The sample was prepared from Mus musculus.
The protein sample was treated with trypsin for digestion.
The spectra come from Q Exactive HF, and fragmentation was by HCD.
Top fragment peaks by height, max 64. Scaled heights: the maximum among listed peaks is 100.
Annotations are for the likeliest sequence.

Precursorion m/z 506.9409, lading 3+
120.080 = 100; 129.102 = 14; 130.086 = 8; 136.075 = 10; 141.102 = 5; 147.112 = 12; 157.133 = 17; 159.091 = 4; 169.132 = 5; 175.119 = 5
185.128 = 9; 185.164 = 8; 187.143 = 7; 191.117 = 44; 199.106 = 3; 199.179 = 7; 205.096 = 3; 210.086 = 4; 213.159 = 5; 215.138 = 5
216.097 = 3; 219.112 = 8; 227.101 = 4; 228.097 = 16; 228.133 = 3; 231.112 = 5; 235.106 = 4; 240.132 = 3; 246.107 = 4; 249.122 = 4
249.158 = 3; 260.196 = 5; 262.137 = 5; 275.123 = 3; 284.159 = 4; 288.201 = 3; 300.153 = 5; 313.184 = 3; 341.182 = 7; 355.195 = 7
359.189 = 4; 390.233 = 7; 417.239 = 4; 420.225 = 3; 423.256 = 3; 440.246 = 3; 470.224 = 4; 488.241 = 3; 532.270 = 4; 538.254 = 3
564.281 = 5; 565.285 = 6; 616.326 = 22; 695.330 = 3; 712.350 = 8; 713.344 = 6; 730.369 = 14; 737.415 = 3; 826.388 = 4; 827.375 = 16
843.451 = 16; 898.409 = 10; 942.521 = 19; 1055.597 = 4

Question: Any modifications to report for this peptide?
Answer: Nope.

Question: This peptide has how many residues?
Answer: 14 residues.

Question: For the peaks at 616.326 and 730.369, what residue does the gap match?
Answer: The separation is 114.043, consistent with asparagine (N) at residue mass 114.043.

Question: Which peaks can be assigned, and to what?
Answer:
y1: 147.112
y2: 262.137
y3: 390.233
y5: 616.326
y6: 730.369
y7: 843.451
y8: 942.521
y9: 1055.597
b2: 219.112
y1-H2O: 129.102
y1-NH3: 130.086
y5-NH3++: 300.153
y6-NH3: 713.344
a2: 191.117
internal IV-CO: 185.164
internal TI-CO: 187.143
internal PE-CO: 199.106
internal FG: 205.096
internal IV: 213.159
internal TI: 215.138
internal PE: 227.101
internal GST-H2O: 228.097
internal IN: 228.133
internal GST: 246.107
internal PEK: 355.195
internal GSTI: 359.189
internal PEKD: 470.224
imm. F: 120.080

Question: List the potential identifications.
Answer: AFGSTIVINPEKDK - 0.99